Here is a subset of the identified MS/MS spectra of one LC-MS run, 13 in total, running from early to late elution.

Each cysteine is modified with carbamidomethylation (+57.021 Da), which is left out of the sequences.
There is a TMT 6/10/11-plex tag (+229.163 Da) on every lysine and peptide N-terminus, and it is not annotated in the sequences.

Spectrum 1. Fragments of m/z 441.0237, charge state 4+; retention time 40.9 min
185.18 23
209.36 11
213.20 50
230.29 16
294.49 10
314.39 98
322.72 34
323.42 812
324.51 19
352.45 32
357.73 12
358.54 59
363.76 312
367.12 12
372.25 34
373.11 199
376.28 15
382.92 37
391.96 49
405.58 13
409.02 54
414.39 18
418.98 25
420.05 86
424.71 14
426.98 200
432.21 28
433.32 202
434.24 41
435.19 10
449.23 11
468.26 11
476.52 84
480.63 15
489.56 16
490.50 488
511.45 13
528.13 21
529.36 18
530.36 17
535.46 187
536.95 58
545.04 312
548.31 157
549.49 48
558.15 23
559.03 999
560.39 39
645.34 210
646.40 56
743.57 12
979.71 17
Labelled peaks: 433.32 -> y2 +GK, 548.31 -> y3 +D, 645.34 -> y4 +P, 391.96 -> y5²⁺ +H, 322.72 -> b2²⁺ +KG, 372.25 -> b3²⁺ +V, 490.50 -> b5²⁺ +HV, 559.03 -> b6²⁺ +H, 373.11 -> b6³⁺, 382.92 -> y5-H2O²⁺, 434.24 -> y2 iso1, 549.49 -> y3 iso1, 646.40 -> y4 iso1
Candidate peptides:
1. KGVHVHPDGK [0.99]
Modified residues: only the fixed ones | Explained intensity: 48% | Bonds covered: 6 of 9 | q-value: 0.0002 | From protein: Serine hydroxymethyltransferase (PAPYR_1430, M4QUY1)

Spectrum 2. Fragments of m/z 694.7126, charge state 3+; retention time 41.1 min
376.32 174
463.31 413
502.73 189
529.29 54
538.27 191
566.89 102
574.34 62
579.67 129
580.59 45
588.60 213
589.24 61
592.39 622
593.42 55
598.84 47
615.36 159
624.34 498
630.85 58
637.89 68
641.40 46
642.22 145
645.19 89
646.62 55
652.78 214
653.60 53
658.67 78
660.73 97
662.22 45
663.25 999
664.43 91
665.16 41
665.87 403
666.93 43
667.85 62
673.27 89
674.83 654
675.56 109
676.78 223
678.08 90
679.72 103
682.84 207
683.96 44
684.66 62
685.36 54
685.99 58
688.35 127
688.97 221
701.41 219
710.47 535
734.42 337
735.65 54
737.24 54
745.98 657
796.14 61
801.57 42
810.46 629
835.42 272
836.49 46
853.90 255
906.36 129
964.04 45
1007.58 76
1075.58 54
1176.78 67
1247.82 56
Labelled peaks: 376.32 -> y1 +K, 463.31 -> y2 +S, 592.39 -> y3 +E, 663.25 -> y4 +A, 734.42 -> y5 +A, 835.42 -> y6 +T, 906.36 -> y7 +A, 1007.58 -> y8 +T, 502.73 -> b8²⁺, 1075.58 -> b9 +A, 538.27 -> b9²⁺, 624.34 -> b11²⁺ +TA, 674.83 -> b12²⁺ +T, 710.47 -> b13²⁺ +A, 745.98 -> b14²⁺ +A, 810.46 -> b15²⁺ +E, 853.90 -> b16²⁺ +S, 574.34 -> y3-H2O, 641.40 -> b4-NH3, 529.29 -> b9-H2O²⁺, 615.36 -> b11-H2O²⁺, 665.87 -> b12-H2O²⁺, 701.41 -> b13-H2O²⁺, 688.97 -> parent-H2O³⁺, 593.42 -> y3 iso1, 664.43 -> y4 iso1, 836.49 -> y6 iso1
Candidate peptides:
1. RGSQGTSTATATAAESK [0.99]
Modified residues: only the fixed ones | Explained intensity: 72% | Bonds covered: 9 of 16 | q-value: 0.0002 | From protein: Syntaxin 16 (PAPYR_8240, A0ABQ8UCJ2)

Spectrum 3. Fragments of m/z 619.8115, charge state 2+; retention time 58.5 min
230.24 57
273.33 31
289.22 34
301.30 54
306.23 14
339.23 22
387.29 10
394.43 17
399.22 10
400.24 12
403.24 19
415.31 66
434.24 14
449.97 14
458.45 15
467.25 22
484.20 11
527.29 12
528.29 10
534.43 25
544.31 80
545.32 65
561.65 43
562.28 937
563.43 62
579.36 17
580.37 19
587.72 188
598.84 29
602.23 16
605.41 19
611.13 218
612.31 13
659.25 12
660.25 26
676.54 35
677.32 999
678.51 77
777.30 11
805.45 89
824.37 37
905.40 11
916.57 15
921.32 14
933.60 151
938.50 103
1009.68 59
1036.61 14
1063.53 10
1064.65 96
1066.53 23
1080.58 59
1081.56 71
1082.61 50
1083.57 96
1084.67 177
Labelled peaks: 306.23 -> y2 +MR, 434.24 -> y3 +Q, 562.28 -> y4 +Q, 677.32 -> y5 +D, 339.23 -> y5²⁺, 824.37 -> y6 +F, 938.50 -> y7 +N, 301.30 -> b1 +A, 415.31 -> b2 +N, 805.45 -> b5 +FDQ, 933.60 -> b6 +Q, 1064.65 -> b7 +M, 289.22 -> y2-NH3, 273.33 -> a1, 534.43 -> a3, 611.13 -> parent-H2O²⁺, 563.43 -> y4 iso1, 678.51 -> y5 iso1
Candidate peptides:
1. ANFDQQMR [0.99]
Modified residues: only the fixed ones | Explained intensity: 69% | Bonds covered: 7 of 7 | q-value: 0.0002 | From protein: Cytosolic iron-sulfur protein assembly protein CIAO1 homolog (PAPYR_1294, A0ABQ8USK4)

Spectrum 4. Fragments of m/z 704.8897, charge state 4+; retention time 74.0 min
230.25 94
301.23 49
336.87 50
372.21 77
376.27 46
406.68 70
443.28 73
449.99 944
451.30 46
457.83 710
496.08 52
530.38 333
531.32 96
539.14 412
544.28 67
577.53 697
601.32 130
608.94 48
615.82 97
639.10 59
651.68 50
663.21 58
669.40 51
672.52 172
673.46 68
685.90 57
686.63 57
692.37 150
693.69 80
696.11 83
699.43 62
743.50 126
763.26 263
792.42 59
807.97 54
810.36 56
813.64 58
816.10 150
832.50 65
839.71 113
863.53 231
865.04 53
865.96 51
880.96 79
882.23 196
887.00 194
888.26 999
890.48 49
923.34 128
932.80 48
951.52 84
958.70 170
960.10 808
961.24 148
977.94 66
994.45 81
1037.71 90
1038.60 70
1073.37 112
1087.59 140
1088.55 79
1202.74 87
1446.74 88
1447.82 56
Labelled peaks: 376.27 -> y1 +K, 530.38 -> y3 +PG, 449.99 -> y6²⁺ +VLR, 807.97 -> y10²⁺, 577.53 -> y11³⁺ +D, 923.34 -> y12²⁺ +D, 615.82 -> y12³⁺, 958.70 -> y13²⁺ +A, 994.45 -> y14²⁺ +A, 663.21 -> y14³⁺, 1037.71 -> y15²⁺ +S, 692.37 -> y15³⁺, 1073.37 -> y16²⁺ +A, 792.42 -> y19³⁺ +TGA, 816.10 -> y20³⁺ +A, 839.71 -> y21³⁺ +A, 301.23 -> b1 +A, 372.21 -> b2 +A, 443.28 -> b3 +A, 601.32 -> b5 +TG, 672.52 -> b6 +A, 743.50 -> b7 +A, 1087.59 -> b11, 1202.74 -> b12 +D, 1446.74 -> b14 +ED, 960.10 -> b16²⁺ +KD, 763.26 -> b19³⁺ +VLR, 669.40 -> y4-NH3, 531.32 -> y3 iso1, 673.46 -> b6 iso1, 1088.55 -> b11 iso1, 1447.82 -> b14 iso1
Candidate peptides:
1. AAATGAASAADDEDKDVLRPGK [0.99]
Modified residues: only the fixed ones | Explained intensity: 56% | Bonds covered: 15 of 21 | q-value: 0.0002 | From protein: ATP-dependent RNA helicase (PAPYR_10712, A0ABQ8U5D4)

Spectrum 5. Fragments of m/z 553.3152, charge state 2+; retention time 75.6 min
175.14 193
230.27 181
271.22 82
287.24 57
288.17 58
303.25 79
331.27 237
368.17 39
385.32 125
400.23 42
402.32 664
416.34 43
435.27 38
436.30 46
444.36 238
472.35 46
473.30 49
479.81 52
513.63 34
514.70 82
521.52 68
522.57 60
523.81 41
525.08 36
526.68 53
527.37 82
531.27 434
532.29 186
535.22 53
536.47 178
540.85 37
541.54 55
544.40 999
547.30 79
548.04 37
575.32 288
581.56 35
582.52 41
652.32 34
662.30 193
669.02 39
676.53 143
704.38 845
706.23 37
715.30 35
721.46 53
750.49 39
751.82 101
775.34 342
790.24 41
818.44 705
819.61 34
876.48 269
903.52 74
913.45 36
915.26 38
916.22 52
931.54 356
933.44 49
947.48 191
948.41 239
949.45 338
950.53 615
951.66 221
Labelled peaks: 175.14 -> y1 +R, 288.17 -> y2 +L, 402.32 -> y3 +N, 531.27 -> y4 +E, 662.30 -> y5 +M, 775.34 -> y6 +I, 331.27 -> b1 +T, 444.36 -> b2 +I, 575.32 -> b3 +M, 704.38 -> b4 +E, 818.44 -> b5 +N, 931.54 -> b6 +L, 271.22 -> y2-NH3, 385.32 -> y3-NH3, 913.45 -> b6-H2O, 303.25 -> a1, 416.34 -> a2, 547.30 -> a3, 903.52 -> a6, 544.40 -> parent-H2O²⁺, 532.29 -> y4 iso1, 819.61 -> b5 iso1
Candidate peptides:
1. TIMENLR [0.99]
Modified residues: only the fixed ones | Explained intensity: 61% | Bonds covered: 6 of 6 | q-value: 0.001 | From protein: 4-hydroxyphenylacetate decarboxylase-activating enzyme fusion protein (PAPYR_2001, A0ABQ8UUK9)

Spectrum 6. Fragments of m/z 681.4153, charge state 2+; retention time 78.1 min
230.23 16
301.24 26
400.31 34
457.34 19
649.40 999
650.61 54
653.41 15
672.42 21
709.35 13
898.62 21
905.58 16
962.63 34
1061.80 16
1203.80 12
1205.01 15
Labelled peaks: 905.58 -> y6, 962.63 -> y7 +G, 301.24 -> b1 +A, 400.31 -> b2 +V, 457.34 -> b3 +G, 653.41 -> b5 +PV, 672.42 -> parent-H2O²⁺
Candidate peptides:
1. AVGPVSVM(+15.99)K [0.90]
Modified residues: oxidation on M8 | Explained intensity: 12% | Bonds covered: 4 of 8 | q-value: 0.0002 | From protein: Oligosaccharyl transferase complex (PAPYR_5328, A0ABQ8UNB0)

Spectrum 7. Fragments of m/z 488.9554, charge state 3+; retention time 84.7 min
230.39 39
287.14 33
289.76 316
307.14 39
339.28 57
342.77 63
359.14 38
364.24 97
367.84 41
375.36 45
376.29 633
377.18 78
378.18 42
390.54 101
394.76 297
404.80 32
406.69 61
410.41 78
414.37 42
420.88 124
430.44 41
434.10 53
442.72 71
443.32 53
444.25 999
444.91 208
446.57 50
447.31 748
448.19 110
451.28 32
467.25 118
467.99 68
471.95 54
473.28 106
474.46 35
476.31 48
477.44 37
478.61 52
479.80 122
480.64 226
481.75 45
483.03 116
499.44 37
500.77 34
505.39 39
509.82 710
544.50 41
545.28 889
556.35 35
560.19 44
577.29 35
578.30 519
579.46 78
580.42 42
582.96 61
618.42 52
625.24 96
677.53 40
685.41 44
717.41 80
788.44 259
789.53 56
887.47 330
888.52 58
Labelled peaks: 376.29 -> y1 +K, 447.31 -> y2 +A, 578.30 -> y3 +M, 289.76 -> y3²⁺, 677.53 -> y4 +V, 287.14 -> b1 +G, 717.41 -> b5, 788.44 -> b6 +A, 394.76 -> b6²⁺, 887.47 -> b7 +V, 444.25 -> b7²⁺, 509.82 -> b8²⁺ +M, 545.28 -> b9²⁺ +A, 473.28 -> a3, 377.18 -> y1 iso1, 448.19 -> y2 iso1, 579.46 -> y3 iso1, 789.53 -> b6 iso1, 888.52 -> b7 iso1
Candidate peptides:
1. GITSEAVMAK [0.99]
Modified residues: only the fixed ones | Explained intensity: 69% | Bonds covered: 6 of 9 | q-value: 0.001 | From protein: Signal recognition particle subunit SRP72 (PAPYR_2409, A0ABQ8UQB0)

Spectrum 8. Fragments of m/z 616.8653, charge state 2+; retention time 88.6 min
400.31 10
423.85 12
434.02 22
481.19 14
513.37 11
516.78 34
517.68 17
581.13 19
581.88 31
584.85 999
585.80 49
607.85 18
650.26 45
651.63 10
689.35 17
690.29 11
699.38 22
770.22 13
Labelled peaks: 699.38 -> b5
Candidate peptides:
1. GLIGEM(+15.99)IVR [0.90]
Modified residues: oxidation on M6 | Explained intensity: 2% | Bonds covered: 1 of 8 | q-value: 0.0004 | From protein: Nucleoside diphosphate kinase (PAPYR_7437, A0ABQ8UFF2)

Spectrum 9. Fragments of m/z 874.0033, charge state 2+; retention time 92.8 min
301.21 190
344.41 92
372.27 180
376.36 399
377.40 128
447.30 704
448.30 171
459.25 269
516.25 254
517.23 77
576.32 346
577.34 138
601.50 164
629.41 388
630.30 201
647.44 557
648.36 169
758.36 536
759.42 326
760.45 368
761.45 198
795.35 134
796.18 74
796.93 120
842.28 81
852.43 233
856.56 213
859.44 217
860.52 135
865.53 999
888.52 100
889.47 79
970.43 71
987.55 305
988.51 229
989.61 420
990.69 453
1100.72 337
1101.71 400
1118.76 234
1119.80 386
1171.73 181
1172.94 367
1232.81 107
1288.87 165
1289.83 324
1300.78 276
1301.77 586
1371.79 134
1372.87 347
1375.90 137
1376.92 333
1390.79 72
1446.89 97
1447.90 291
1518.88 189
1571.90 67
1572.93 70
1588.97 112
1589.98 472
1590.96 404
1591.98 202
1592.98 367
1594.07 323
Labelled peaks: 376.36 -> y1 +K, 447.30 -> y2 +A, 576.32 -> y3 +E, 647.44 -> y4 +A, 760.45 -> y5 +L, 888.52 -> y6 +Q, 989.61 -> y7 +T, 1118.76 -> y8 +E, 1288.87 -> y10 +GL, 1375.90 -> y11 +S, 1446.89 -> y12 +A, 301.21 -> b1 +A, 372.27 -> b2 +A, 459.25 -> b3 +S, 516.25 -> b4 +G, 629.41 -> b5 +L, 758.36 -> b6 +E, 859.44 -> b7 +T, 987.55 -> b8 +Q, 1100.72 -> b9 +L, 1171.73 -> b10 +A, 1300.78 -> b11 +E, 1371.79 -> b12 +A, 970.43 -> b8-NH3, 344.41 -> a2, 601.50 -> a5, 377.40 -> y1 iso1, 448.30 -> y2 iso1, 517.23 -> b4 iso1, 577.34 -> y3 iso1, 630.30 -> b5 iso1, 648.36 -> y4 iso1, 759.42 -> b6 iso1, 761.45 -> y5 iso1, 860.52 -> b7 iso1, 988.51 -> b8 iso1
Candidate peptides:
1. AASGLETQLAEAK [0.99]
Modified residues: only the fixed ones | Explained intensity: 53% | Bonds covered: 12 of 12 | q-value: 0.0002 | From protein: Uncharacterized protein (PAPYR_6897, A0ABQ8UGV2)

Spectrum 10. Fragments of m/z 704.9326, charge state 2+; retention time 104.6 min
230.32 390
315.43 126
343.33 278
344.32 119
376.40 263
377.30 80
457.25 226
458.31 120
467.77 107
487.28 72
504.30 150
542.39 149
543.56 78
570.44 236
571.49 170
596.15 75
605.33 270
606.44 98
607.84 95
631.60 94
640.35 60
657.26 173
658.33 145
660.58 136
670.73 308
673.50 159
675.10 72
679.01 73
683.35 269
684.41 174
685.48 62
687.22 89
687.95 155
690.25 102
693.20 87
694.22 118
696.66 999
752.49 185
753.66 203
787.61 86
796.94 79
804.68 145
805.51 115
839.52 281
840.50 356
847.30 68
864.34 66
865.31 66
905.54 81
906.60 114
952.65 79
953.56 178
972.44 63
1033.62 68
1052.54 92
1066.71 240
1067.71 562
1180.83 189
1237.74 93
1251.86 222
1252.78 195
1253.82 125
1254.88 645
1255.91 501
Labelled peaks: 376.40 -> y1 +K, 504.30 -> y2 +Q, 605.33 -> y3 +T, 752.49 -> y4 +F, 839.52 -> y5 +S, 952.65 -> y6 +L, 1066.71 -> y7 +N, 343.33 -> b1 +I, 457.25 -> b2 +N, 570.44 -> b3 +L, 657.26 -> b4 +S, 804.68 -> b5 +F, 905.54 -> b6 +T, 1033.62 -> b7 +Q, 487.28 -> y2-NH3, 640.35 -> b4-NH3, 787.61 -> b5-NH3, 315.43 -> a1, 542.39 -> a3, 377.30 -> y1 iso1, 606.44 -> y3 iso1
Candidate peptides:
1. INLSFTQK [0.99]
Modified residues: only the fixed ones | Explained intensity: 29% | Bonds covered: 7 of 7 | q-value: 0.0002 | From protein: Nucleolar GTP-binding protein 2 (PAPYR_4925, A0ABQ8UL22)

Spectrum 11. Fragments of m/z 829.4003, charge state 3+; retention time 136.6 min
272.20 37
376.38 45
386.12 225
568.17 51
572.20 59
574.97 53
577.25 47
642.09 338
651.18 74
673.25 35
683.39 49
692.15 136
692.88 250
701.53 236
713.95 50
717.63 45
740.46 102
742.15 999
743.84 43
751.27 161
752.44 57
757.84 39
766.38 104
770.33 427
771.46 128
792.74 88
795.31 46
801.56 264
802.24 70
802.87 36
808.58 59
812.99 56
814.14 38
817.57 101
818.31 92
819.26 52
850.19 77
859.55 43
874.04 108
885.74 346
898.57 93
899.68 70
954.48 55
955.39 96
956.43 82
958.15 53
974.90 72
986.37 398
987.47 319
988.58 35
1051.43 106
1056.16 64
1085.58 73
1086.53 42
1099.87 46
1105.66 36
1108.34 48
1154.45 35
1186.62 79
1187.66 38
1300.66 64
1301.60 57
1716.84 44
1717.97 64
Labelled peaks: 272.20 -> y2 +PR, 386.12 -> y3 +N, 572.20 -> y5 +GE, 673.25 -> y6 +T, 770.33 -> y7 +P, 986.37 -> y9 +TD, 1085.58 -> y10 +V, 1186.62 -> y11 +T, 766.38 -> y14²⁺ +PTF, 795.31 -> y15²⁺ +G, 751.27 -> b4, 955.39 -> b6 +FG, 1300.66 -> b9 +PTF, 701.53 -> b10²⁺ +T, 801.56 -> b12²⁺ +VT, 1716.84 -> b13 +D, 958.15 -> b15²⁺ +PT, 1051.43 -> b17²⁺ +GE, 692.15 -> b10-H2O²⁺, 742.15 -> b11-H2O²⁺, 792.74 -> b12-H2O²⁺ or b12-NH3²⁺, 898.57 -> b14-H2O²⁺ or b5, 752.44 -> b4 iso1, 771.46 -> y7 iso1, 987.47 -> y9 iso1, 1086.53 -> y10 iso1, 1187.66 -> y11 iso1, 1301.60 -> b9 iso1
Candidate peptides:
1. VFCDFGPTFTVTDPTGENPR [0.99]
Modified residues: only the fixed ones | Explained intensity: 61% | Bonds covered: 12 of 19 | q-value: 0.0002 | From protein: Ubiquitin-activating enzyme E1 1 (PAPYR_3168, A0ABQ8UUX3)

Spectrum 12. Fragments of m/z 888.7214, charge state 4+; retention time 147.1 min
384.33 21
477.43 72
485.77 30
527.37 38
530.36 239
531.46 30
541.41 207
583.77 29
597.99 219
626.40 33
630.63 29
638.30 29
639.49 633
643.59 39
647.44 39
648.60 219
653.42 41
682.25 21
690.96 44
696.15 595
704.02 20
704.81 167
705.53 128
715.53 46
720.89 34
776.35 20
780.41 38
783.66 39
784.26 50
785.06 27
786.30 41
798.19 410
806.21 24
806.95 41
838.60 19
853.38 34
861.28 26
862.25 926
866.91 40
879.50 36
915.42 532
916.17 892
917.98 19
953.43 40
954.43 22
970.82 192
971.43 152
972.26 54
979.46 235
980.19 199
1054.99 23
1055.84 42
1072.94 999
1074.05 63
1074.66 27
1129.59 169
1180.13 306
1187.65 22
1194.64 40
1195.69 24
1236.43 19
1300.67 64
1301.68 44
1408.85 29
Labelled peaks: 530.36 -> y3 +PGK, 643.59 -> y4 +L, 780.41 -> y5 +H, 879.50 -> y6 +V, 720.89 -> y11²⁺, 866.91 -> y13²⁺ +YE, 915.42 -> y14²⁺ +P, 979.46 -> y15²⁺ +Q, 1072.94 -> y16²⁺ +W, 1129.59 -> y17²⁺ +L, 638.30 -> b4, 384.33 -> b5²⁺ +E, 838.60 -> b6 +A, 953.43 -> b7 +D, 477.43 -> b7²⁺, 541.41 -> b8²⁺ +Q, 1194.64 -> b9 +I, 597.99 -> b9²⁺, 648.60 -> b10²⁺ +T, 1408.85 -> b11 +L, 704.81 -> b11²⁺, 798.19 -> b12²⁺ +W, 862.25 -> b13²⁺ +Q, 1187.65 -> b18²⁺, 626.40 -> y4-NH3, 970.82 -> b23³⁺ or y15-H2O²⁺, 531.46 -> y3 iso1, 954.43 -> b7 iso1, 1195.69 -> b9 iso1
Candidate peptides:
1. THGIEADQITLWQPYEFDLADVHLPGK [0.99]
Modified residues: only the fixed ones | Explained intensity: 57% | Bonds covered: 17 of 26 | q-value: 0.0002 | From protein: Ubiquitin carboxyl-terminal hydrolase 47 C-terminal domain-containing protein (PAPYR_2407, A0ABQ8UQB4)

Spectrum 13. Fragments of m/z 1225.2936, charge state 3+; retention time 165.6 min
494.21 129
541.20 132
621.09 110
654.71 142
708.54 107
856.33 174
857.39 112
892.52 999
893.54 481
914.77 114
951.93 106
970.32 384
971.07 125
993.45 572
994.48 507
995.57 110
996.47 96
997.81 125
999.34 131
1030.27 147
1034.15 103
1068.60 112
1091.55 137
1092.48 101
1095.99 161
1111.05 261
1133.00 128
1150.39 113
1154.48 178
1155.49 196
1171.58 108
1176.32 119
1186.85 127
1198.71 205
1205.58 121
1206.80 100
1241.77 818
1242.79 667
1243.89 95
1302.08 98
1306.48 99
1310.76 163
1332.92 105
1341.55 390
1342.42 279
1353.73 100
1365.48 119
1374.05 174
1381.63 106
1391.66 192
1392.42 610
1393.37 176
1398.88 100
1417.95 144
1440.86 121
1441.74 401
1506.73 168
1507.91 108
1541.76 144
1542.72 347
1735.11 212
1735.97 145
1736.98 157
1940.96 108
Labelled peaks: 708.54 -> y7, 892.52 -> y9 +PS, 993.45 -> y10 +T, 1365.48 -> y14, 541.20 -> b3 +TPI, 856.33 -> b6 +ITT, 970.32 -> b8 +GG, 1154.48 -> b10 +PS, 1241.77 -> b11 +S, 1506.73 -> b14 +PPA, 1155.49 -> b22²⁺, 1341.55 -> b26²⁺, 1391.66 -> b27²⁺ +T, 1310.76 -> a12, 857.39 -> b6 iso1, 893.54 -> y9 iso1, 1242.79 -> b11 iso1, 1507.91 -> b14 iso1
Candidate peptides:
1. TPIITTGGPSSPPALDPSFTAAGSEVTPSPSFTTGV [0.90]
Modified residues: only the fixed ones | Explained intensity: 44% | Bonds covered: 10 of 35 | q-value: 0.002 | From protein: Uncharacterized protein (PAPYR_10355, A0ABQ8UAC9)

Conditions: The biological source of the sample is Paratrimastix pyriformis. Recorded for this sample: material: cells; tmt channels: differential centrifugation subcellular fractions (LOPIT). enzyme=trypsin. Run on Orbitrap Fusion, fragmented with CID. Fragments were measured at unit resolution, so match them within 0.5 m/z.